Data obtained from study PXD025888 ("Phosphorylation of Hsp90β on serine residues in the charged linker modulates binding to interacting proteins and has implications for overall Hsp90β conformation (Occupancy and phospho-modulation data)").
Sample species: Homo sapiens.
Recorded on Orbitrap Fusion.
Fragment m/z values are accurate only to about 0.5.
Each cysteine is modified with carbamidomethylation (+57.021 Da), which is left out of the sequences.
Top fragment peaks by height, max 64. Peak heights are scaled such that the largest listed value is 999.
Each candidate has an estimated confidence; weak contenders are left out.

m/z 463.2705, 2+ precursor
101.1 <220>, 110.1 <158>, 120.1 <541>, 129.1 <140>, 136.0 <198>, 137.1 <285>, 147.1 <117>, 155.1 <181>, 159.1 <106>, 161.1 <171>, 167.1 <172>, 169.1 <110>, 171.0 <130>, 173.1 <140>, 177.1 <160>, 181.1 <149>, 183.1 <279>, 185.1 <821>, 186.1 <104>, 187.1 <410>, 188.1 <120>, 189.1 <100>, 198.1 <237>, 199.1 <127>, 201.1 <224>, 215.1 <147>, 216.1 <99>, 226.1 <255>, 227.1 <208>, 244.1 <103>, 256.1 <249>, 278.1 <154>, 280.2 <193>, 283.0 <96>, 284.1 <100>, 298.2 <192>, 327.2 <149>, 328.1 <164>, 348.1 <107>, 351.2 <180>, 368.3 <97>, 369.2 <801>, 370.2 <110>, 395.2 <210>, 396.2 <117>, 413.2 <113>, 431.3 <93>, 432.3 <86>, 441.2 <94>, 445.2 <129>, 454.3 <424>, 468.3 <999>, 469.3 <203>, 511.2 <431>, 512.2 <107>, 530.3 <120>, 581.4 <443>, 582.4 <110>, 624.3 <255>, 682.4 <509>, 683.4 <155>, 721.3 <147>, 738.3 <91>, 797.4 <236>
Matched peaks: 185.1 -> y(1); 298.2 -> y(2); 369.2 -> y(3); 468.3 -> y(4); 581.4 -> y(5); 682.4 -> y(6); 797.4 -> y(7); 244.1 -> b(2); 167.1 -> y(1)-H2O; 280.2 -> y(2)-H2O; 351.2 -> y(3)-H2O; 226.1 -> b(2)-H2O; 327.2 -> b(3)-H2O; 328.1 -> b(3)-NH3; 441.2 -> b(4)-NH3; 454.3 -> p-H2O++; 370.2 -> y(3) isotope; 469.3 -> y(4) isotope; 582.4 -> y(5) isotope; 683.4 -> y(6) isotope
Assignment: QDTLVALR(+10.01)
Confidence in the match: 99%
Mods: a heavy SILAC label on R8 | Precursor mass error: -0.4 ppm | Protein's organism: Homo sapiens | Neutral mass: 924.526 Da | Residues whose order the peaks leave open: none